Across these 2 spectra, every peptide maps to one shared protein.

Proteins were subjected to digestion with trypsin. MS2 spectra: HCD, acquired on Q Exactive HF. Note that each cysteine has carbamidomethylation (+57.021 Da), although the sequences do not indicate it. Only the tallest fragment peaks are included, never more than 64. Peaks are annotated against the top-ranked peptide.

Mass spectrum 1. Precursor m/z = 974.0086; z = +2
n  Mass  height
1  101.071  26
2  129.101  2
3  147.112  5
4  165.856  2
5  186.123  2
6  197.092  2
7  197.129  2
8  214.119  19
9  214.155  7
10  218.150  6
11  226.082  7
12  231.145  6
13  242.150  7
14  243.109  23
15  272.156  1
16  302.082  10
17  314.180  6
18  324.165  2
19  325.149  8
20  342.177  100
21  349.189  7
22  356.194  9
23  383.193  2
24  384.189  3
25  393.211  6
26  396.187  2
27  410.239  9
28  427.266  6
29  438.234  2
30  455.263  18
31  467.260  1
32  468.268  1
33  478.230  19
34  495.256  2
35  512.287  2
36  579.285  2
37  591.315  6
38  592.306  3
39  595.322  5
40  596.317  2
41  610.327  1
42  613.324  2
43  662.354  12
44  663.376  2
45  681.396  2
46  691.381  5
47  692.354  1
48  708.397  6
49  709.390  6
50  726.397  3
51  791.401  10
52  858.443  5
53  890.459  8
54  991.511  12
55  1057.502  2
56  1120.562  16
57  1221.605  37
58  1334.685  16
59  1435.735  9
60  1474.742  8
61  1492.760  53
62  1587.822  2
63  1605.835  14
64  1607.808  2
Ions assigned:
y(1) 147.11
y(2) 218.15
y(3) 349.19
y(4) 478.23
y(5) 591.32
y(6) 662.35
y(7) 791.40
y(8) 890.46
y(9) 991.51
y(10) 1120.56
y(11) 1221.61
y(12) 1334.69
y(13) 1435.74
y(14) 1492.76
y(15) 1605.84
b(2) 214.12
b(3) 342.18
b(4) 455.26
b(5) 512.29
b(6) 613.32
y(1)-H2O 129.10
y(14)-H2O 1474.74
y(15)-H2O 1587.82
y(16)-H2O 2+ 858.44
b(2)-NH3 197.09
b(3)-H2O 324.17
b(3)-NH3 325.15
b(4)-NH3 438.23
b(5)-NH3 495.26
b(6)-H2O 595.32
b(7)-H2O 708.40
b(7)-NH3 709.39
a(2) 186.12
a(3) 314.18
a(4) 427.27
internal-QI-CO 214.16
internal-QI 242.15
internal-NQ 243.11
internal-NQI 356.19
imm(Q) 101.07
Putative IDs:
  VNQIGTLTETVEAIEMAK 0.99

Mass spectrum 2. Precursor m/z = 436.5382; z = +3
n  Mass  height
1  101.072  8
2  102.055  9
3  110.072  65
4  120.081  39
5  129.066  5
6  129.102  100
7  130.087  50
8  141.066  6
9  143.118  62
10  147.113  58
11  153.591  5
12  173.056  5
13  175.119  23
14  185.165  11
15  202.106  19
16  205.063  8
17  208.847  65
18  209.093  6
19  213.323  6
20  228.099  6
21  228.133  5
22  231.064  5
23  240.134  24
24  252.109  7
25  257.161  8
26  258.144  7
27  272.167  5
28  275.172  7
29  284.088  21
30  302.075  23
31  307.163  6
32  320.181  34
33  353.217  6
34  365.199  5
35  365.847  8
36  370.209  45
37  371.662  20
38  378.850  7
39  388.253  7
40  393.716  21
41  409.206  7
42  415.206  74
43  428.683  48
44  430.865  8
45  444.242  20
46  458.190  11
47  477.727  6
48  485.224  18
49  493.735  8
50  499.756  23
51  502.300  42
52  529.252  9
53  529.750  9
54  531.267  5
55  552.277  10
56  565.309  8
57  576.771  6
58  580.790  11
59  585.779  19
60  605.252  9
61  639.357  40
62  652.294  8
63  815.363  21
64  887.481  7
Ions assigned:
y(1) 147.11
y(2) 275.17
y(3) 388.25
y(4) 502.30
y(5) 639.36
y(5) 2+ 320.18
y(6) 2+ 393.72
y(7) 887.48
y(7) 2+ 444.24
y(9) 2+ 552.28
y(10) 2+ 580.79
b(2) 205.06
y(1)-H2O 129.10
y(1)-NH3 130.09
y(2)-H2O 257.16
y(2)-NH3 258.14
y(8)-H2O 2+ 499.76
b(2)-CH4SO 141.07
b(3)-CH4SO 228.10
b(5)-CH4SO 458.19
b(6)-CH4SO 605.25
prec-CH4SO 3+ 415.21
prec-NH3 3+ 430.87
imm(Q) 101.07
imm(E) 102.06
imm(H) 110.07
imm(F) 120.08
Putative IDs:
  M[Oxidation]GSETFHNLQK 0.99

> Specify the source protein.
Enolase (eno, A0A3S6QN75, Liquorilactobacillus hordei).

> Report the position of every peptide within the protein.
MGSETFHNLQK (181-191), VNQIGTLTETVEAIEMAK (341-358).

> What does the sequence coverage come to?
7%, that is 29 of 441 residues.